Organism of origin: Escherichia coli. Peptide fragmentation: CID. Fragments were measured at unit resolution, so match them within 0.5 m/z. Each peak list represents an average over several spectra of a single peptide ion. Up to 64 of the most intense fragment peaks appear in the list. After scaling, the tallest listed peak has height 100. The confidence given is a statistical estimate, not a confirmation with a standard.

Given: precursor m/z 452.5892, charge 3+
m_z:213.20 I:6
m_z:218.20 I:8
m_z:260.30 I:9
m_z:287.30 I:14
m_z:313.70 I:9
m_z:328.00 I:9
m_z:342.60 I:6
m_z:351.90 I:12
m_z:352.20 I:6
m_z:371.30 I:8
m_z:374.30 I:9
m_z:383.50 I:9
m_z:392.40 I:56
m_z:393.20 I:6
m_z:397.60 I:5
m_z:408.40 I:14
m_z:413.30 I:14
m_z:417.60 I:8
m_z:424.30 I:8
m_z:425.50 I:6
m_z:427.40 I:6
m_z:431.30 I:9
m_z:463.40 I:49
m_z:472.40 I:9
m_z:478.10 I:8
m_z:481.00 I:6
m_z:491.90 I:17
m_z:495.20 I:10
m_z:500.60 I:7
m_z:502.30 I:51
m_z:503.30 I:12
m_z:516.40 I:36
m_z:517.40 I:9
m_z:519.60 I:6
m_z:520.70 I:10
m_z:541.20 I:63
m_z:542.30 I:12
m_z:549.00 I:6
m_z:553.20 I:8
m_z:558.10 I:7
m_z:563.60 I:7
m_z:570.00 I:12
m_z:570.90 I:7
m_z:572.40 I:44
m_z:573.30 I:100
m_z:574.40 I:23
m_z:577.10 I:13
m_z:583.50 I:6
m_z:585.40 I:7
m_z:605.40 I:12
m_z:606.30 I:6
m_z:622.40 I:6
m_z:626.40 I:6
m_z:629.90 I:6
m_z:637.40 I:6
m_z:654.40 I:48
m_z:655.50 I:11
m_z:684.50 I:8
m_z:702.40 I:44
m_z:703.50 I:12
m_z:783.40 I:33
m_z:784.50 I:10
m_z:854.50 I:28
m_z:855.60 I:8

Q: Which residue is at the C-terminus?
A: Lysine (K)

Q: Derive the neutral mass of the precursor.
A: 1354.746 Da. Working: subtract the proton mass 1.00728 from the m/z, then multiply by 3.

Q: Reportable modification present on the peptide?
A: Negative.

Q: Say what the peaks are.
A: 218.20 is y2 +AK | 374.30 is y4 +GV | 431.30 is y5 +G | 502.30 is y6 +A | 573.30 is y7 +A | 287.30 is y7++ | 702.40 is y8 +E | 351.90 is y8++ | 408.40 is y9++ +I | 472.40 is y10++ +Q | 572.40 is y12++ +AE | 213.20 is b2 +LV | 541.20 is b5 +AEQ | 654.40 is b6 +I | 783.40 is b7 +E | 392.40 is b7++ | 854.50 is b8 +A | 463.40 is b9++ +A | 491.90 is b10++ +G | 570.00 is b12++ +GV | 605.40 is b13++ +A | 637.40 is b6-NH3 | 626.40 is a6 | 413.30 is b4 or y5-H2O | 503.30 is y6 isotope | 542.30 is b5 isotope | 574.40 is y7 isotope | 655.50 is b6 isotope | 703.50 is y8 isotope | 784.50 is b7 isotope | 855.60 is b8 isotope

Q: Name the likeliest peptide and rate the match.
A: LVAEQIEAAGGVAK, secure

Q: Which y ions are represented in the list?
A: y2, y4, y5, y6, y7, y8, y9, y10 and y12.

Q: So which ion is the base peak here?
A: The annotation at m/z 573.30 is y7, which stands for the last 7 residues (AAGGVAK), charge 1+.